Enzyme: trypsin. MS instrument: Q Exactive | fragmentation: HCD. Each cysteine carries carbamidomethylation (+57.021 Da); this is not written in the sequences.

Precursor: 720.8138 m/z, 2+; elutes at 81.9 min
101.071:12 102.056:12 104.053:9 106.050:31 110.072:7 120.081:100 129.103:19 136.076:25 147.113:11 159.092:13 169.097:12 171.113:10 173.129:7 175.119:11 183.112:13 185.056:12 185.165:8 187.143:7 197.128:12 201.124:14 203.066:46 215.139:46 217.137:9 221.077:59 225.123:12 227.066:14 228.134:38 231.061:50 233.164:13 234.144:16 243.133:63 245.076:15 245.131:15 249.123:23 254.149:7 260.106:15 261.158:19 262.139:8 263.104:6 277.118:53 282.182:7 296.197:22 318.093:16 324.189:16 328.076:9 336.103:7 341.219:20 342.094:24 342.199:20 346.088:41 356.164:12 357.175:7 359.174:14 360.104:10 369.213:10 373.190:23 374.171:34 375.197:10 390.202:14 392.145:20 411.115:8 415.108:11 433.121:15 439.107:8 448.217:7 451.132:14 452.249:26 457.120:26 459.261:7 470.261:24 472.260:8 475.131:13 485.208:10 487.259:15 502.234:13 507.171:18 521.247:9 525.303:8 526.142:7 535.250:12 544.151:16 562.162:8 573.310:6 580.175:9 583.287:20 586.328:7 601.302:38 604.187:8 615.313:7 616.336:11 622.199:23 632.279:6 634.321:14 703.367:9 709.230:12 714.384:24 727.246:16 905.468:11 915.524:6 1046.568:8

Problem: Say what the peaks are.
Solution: {"101.071": "Imm-Q", "102.056": "a1", "104.053": "Imm-M", "106.050": "y1", "120.081": "Imm-F", "203.066": "y2-H2O", "215.139": "a2", "221.077": "y2", "225.123": "b2-H2O", "243.133": "b2", "318.093": "y3-H2O", "324.189": "b3-H2O", "336.103": "y3", "341.219": "internal LVQ", "342.094": "internal EDD-H2O", "342.199": "b3", "346.088": "internal DDD", "359.174": "internal VQM", "360.104": "internal EDD", "373.190": "internal QML", "390.202": "internal LFE", "392.145": "internal FED", "433.121": "y4-H2O", "451.132": "y4", "452.249": "b4-H2O", "470.261": "b4", "472.260": "internal LVQM", "475.131": "internal EDDD", "507.171": "internal FEDD", "562.162": "y5-H2O", "573.310": "a5", "580.175": "y5", "583.287": "b5-H2O", "601.302": "b5", "709.230": "y6-H2O", "714.384": "b6", "727.246": "y6"}

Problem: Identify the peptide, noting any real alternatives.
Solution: ELVQMLFEDDDS
Reliability: 99%

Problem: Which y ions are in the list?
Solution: y1, y2, y3, y4, y5 and y6.

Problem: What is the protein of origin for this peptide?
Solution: Thioredoxin domain-containing protein 17 (PSYICH_LOCUS2497, A0A9P0CIR8), residues 120 to 131.

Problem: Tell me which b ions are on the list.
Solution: b2, b3, b4, b5 and b6.